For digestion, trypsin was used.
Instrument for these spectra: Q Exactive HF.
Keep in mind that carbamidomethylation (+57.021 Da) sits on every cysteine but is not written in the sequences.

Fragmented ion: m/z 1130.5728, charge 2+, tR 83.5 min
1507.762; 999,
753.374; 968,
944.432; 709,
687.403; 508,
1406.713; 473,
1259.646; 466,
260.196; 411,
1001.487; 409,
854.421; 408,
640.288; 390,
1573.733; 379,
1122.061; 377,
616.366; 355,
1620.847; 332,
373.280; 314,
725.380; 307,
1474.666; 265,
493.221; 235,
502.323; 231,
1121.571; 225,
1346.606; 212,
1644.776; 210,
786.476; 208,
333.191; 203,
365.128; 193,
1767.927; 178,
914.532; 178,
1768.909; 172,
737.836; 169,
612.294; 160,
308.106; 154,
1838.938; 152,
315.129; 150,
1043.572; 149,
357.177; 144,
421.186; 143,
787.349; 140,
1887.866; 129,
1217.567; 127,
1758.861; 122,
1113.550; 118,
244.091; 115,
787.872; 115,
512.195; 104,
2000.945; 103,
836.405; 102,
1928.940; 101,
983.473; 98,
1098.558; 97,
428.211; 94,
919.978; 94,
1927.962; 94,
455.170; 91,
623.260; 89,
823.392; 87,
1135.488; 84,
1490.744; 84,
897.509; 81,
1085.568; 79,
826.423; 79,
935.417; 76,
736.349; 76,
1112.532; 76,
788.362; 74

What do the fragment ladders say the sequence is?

The precursor at m/z 1130.5728 with charge 2+ has a neutral mass of 2259.131 Da.

The y ladder begins at 19.018 (water plus a proton) and is read from the C-terminus:
y2 260.196: +241.178 = possibly K + L/I (order not shown)
y3 373.280: +113.084 = L/I
y4 502.323: +129.043 = E
y5 616.366: +114.043 = N
y6 687.403: +71.037 = A
y7 786.476: +99.073 = V
y8 914.532: +128.056 = Q
y9 1043.572: +129.040 = E
y11 1259.646: +216.074 = possibly D + T, or E + S (order not shown)
y12 1406.713: +147.067 = F
y13 1507.762: +101.049 = T
y14 1620.847: +113.085 = L/I
y15 1767.927: +147.080 = F
Between the last y ion and the whole peptide (MH+): 492.21 = an unresolved gap

Start at 1.007 (a proton) and follow the b series from the N-terminus:
b? 333.191: +332.184 = an unresolved gap
b? 493.221: +160.030 = C(+57.02)
b? 640.288: +147.067 = F
b? 753.374: +113.086 = L/I
b? 854.421: +101.047 = T
b? 1001.487: +147.066 = F
b? 1217.567: +216.080 = possibly D + T, or E + S (order not shown)
b? 1346.606: +129.039 = E
b? 1474.666: +128.060 = Q
b? 1573.733: +99.067 = V
b? 1644.776: +71.043 = A
b? 1887.866: +243.090 = possibly D + Q, or E + N, or G + W (order not shown)
b? 2000.945: +113.079 = L/I
MH+ - H2O - last b ion: 241.18 = possibly K + L/I (order not shown)

These singly charged ions give only part of the sequence: {332.184}CFLTF{216.080}EQVANEL{241.178}. Each L may be isoleucine.

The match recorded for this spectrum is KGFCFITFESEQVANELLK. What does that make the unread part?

332.184 = KGF (calculated 332.185)
216.080 = ES (calculated 216.075)
241.178 = LK (calculated 241.179)
Total: 2259.125 Da calculated, 2259.131 Da from the precursor.

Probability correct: 99%
Fragment assignments: 244.091 = internal NE; 260.196 = y2; 308.106 = internal FC; 315.129 = internal ANE; 333.191 = b3; 357.177 = internal EQV; 365.128 = internal GFC; 373.280 = y3; 428.211 = internal EQVA; 493.221 = b4; 502.323 = y4; 512.195 = internal GFCF; 612.294 = a5; 616.366 = y5; 623.260 = b5-NH3; 640.288 = b5; 687.403 = y6; 725.380 = a6; 736.349 = b6-NH3; 737.836 = b12^2; 753.374 = b6; 786.476 = y7; 826.423 = a7; 836.405 = b7-H2O; 854.421 = b7; 897.509 = y8-NH3; 914.532 = y8; 944.432 = b16^2; 983.473 = b8-H2O; 1001.487 = b8; 1043.572 = y9; 1112.532 = b9-H2O; 1121.571 = p-H2O^2; 1122.061 = p-NH3^2; 1217.567 = b10; 1259.646 = y11; 1346.606 = b11; 1406.713 = y12; 1474.666 = b12; 1490.744 = y13-NH3; 1507.762 = y13; 1573.733 = b13; 1620.847 = y14; 1644.776 = b14; 1767.927 = y15; 1887.866 = b16; 2000.945 = b17